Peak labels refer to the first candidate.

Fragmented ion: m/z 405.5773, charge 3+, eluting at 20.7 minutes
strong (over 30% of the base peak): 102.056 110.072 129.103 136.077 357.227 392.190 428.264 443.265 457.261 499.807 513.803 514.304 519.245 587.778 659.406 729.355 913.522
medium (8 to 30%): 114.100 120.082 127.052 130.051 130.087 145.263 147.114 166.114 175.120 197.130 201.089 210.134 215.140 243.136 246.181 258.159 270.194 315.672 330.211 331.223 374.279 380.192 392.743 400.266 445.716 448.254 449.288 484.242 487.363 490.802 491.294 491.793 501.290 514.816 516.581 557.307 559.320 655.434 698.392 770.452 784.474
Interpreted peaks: imm E = 102.056; b2 = 270.194; b7++ = 392.743; b8-H2O++ = 448.254; b8++ = 457.261; b9++ = 513.803; b9++ isotope = 514.304; b6 = 655.434; b7 = 784.474; b8 = 913.522
Proposed sequence: LRGKTVEEILG (probable)
Modifications: none
Formula: C53H95N15O17
Calculated monoisotopic mass: 1213.7030 Da
Mass error: +5.8 ppm
Matched intensity: 20%
Bond coverage: 5 of 10
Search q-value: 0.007
Neutral mass: 1213.710 Da
Residues whose order the peaks leave open: L1-R2, G3-V6, L10-G11

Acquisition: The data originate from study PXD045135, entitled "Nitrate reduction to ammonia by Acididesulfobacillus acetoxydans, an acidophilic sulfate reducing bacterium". The origin of the sample is Acididesulfobacillus acetoxydans. Sample conditions: strain: DSM 29876; material: cells; medium: anoxic basal medium with glycerol and yeast extract; time: mid-exponential phase; treatment: sulfate as electron acceptor (20 mM sulfate). The protein sample was treated with trypsin for digestion. Fragmentation was carried out by HCD, with Orbitrap Exploris 480 as the instrument.